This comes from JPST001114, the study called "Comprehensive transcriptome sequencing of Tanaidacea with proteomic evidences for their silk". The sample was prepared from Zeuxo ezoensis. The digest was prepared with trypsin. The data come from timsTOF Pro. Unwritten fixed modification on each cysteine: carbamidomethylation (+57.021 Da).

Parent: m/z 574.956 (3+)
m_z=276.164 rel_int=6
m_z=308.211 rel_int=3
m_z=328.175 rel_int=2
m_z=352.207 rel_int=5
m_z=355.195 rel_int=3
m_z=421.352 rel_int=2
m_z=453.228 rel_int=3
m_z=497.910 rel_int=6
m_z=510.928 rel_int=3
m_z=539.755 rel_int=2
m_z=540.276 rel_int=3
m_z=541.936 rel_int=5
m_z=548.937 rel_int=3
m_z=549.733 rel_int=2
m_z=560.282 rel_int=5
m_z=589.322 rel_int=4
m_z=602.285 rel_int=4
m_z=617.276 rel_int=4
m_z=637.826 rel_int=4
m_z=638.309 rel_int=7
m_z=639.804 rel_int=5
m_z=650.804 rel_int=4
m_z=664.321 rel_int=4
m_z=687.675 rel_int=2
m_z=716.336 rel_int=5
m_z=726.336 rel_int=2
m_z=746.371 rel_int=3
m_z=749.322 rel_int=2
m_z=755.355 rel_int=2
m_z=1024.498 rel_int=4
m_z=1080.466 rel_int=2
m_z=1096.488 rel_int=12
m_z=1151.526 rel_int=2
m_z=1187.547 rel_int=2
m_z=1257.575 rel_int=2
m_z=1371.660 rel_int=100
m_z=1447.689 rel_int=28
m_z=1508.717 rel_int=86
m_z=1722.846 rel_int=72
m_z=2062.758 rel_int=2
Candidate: TIHPAYRTGTFSDTR, 0.90
Modified residues: none
Intensity explained: 72%
Cleavages seen: 5 of 14
Order taken from the database: T1-I2, P4-A5, Y6-G9, T10-D13, T14-R15
Fragment annotation:
m_z=276.164 rel_int=6 id=y2
m_z=308.211 rel_int=3 id=n/a
m_z=328.175 rel_int=2 id=n/a
m_z=352.207 rel_int=5 id=n/a
m_z=355.195 rel_int=3 id=n/a
m_z=421.352 rel_int=2 id=n/a
m_z=453.228 rel_int=3 id=n/a
m_z=497.910 rel_int=6 id=n/a
m_z=510.928 rel_int=3 id=n/a
m_z=539.755 rel_int=2 id=n/a
m_z=540.276 rel_int=3 id=n/a
m_z=541.936 rel_int=5 id=n/a
m_z=548.937 rel_int=3 id=n/a
m_z=549.733 rel_int=2 id=n/a
m_z=560.282 rel_int=5 id=n/a
m_z=589.322 rel_int=4 id=n/a
m_z=602.285 rel_int=4 id=y10++
m_z=617.276 rel_int=4 id=n/a
m_z=637.826 rel_int=4 id=n/a
m_z=638.309 rel_int=7 id=n/a
m_z=639.804 rel_int=5 id=n/a
m_z=650.804 rel_int=4 id=n/a
m_z=664.321 rel_int=4 id=n/a
m_z=687.675 rel_int=2 id=n/a
m_z=716.336 rel_int=5 id=n/a
m_z=726.336 rel_int=2 id=y6
m_z=746.371 rel_int=3 id=n/a
m_z=749.322 rel_int=2 id=n/a
m_z=755.355 rel_int=2 id=n/a
m_z=1024.498 rel_int=4 id=n/a
m_z=1080.466 rel_int=2 id=n/a
m_z=1096.488 rel_int=12 id=n/a
m_z=1151.526 rel_int=2 id=n/a
m_z=1187.547 rel_int=2 id=n/a
m_z=1257.575 rel_int=2 id=y11-NH3
m_z=1371.660 rel_int=100 id=y12
m_z=1447.689 rel_int=28 id=b13
m_z=1508.717 rel_int=86 id=y13
m_z=1722.846 rel_int=72 id=parent
m_z=2062.758 rel_int=2 id=n/a